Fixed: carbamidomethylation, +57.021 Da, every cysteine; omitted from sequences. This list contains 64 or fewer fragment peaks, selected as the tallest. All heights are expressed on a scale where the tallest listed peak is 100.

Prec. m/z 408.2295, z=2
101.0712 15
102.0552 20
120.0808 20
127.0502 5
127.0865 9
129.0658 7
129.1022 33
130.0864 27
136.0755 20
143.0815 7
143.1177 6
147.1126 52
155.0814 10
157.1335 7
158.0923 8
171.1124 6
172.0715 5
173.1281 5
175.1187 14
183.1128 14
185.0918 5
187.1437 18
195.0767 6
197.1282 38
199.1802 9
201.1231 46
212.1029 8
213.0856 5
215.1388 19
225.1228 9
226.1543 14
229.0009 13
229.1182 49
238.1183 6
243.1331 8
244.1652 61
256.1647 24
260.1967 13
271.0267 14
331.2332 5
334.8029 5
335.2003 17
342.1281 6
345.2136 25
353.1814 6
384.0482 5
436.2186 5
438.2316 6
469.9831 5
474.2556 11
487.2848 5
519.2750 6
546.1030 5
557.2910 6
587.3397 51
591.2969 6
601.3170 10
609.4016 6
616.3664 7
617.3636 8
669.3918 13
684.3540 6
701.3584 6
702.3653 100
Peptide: IDIETPK
How sure: 0.99
PTMs: none
Elemental formula: C36H62N8O13
Precursor mass error: +1.0 ppm
Matched intensity: 54%
Backbone bonds with an ion: 6 of 6
Species: Brugia malayi
Observed mass: 814.444 Da
Order not shown by the fragments: none
Ion assignments: 147.11 (y1+), 244.17 (y2+), 345.21 (y3+), 474.26 (y4+), 587.34 (y5+), 702.37 (y6+), 229.12 (b2+), 129.10 (y1-H2O+), 130.09 (y1-NH3+), 226.15 (y2-H2O+), 684.35 (y6-H2O+), 201.12 (a2+), 215.14 (internal-IE-CO), 225.12 (internal-IE-H2O), 243.13 (internal-IE), 102.06 (immonium E)

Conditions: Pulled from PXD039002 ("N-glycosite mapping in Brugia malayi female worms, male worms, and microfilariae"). Source species: Brugia malayi. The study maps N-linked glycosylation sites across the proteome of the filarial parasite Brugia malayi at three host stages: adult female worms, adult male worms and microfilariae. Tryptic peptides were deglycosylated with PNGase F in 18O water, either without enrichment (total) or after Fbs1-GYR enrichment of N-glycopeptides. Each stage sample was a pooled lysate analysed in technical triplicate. The sample: material: whole worms; time: adult male; treatment: PNGase F deglycosylation in 18O water; extract: total tryptic peptides (no enrichment). Protein digestion was performed with trypsin. MS instrument: Q Exactive.